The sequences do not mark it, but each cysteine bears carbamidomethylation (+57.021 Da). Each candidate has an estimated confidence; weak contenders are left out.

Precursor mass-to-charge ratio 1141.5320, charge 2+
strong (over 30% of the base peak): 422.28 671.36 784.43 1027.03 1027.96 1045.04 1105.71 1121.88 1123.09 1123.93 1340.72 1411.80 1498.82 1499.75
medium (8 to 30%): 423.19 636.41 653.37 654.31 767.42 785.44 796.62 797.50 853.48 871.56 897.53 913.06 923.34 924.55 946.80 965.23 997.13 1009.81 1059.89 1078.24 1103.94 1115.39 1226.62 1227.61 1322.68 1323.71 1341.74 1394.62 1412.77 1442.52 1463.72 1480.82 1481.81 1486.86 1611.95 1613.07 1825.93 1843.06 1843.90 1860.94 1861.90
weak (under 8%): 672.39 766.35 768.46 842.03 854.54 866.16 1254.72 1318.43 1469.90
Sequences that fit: no reliable match

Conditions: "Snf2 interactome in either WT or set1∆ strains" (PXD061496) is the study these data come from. The sample under study is from Saccharomyces cerevisiae. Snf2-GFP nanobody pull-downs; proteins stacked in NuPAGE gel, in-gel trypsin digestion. The sample: material: Snf2-GFP affinity purification; extract: GFP nanobody pull-down, in-gel trypsin digest. The proteins were cleaved with trypsin. Measurements were performed with Orbitrap Fusion as the instrument. Fragments were measured at unit resolution, so match them within 0.5 m/z.